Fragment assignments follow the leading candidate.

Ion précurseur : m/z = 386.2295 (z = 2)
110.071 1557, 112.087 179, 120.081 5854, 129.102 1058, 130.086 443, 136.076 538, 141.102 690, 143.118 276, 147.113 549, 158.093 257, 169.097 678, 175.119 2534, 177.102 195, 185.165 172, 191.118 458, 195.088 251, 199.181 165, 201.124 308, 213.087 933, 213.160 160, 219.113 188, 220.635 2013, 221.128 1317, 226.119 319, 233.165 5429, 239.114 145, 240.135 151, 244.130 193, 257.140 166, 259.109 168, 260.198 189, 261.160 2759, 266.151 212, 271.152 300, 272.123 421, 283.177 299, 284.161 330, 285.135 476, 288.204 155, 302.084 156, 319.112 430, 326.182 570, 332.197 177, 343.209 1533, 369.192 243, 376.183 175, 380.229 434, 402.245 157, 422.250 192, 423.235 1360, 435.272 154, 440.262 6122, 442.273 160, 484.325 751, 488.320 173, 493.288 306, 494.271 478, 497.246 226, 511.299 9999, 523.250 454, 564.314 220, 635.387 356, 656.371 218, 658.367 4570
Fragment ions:
y1 175.119
y3 343.209
y4 440.262
y4^2 220.635
y5 511.299
y6 658.367
b2 261.160
b3 332.197
y1-NH3 158.093
y3-NH3 326.182
y4-H2O 422.250
y4-NH3 423.235
y5-NH3 494.271
a2 233.165
int AP-CO 141.102
int AP 169.097
int FA-CO 191.118
int FA 219.113
int APP 266.151
imm. R-NH3 112.087
imm. F 120.081
Candidate sequences:
1. IFAPPAR | firm
Error: +0.7 ppm
Bond coverage: 5 of 6

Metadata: Protease used: trypsin. Note that the data were acquired on Orbitrap Exploris 480 with HCD fragmentation.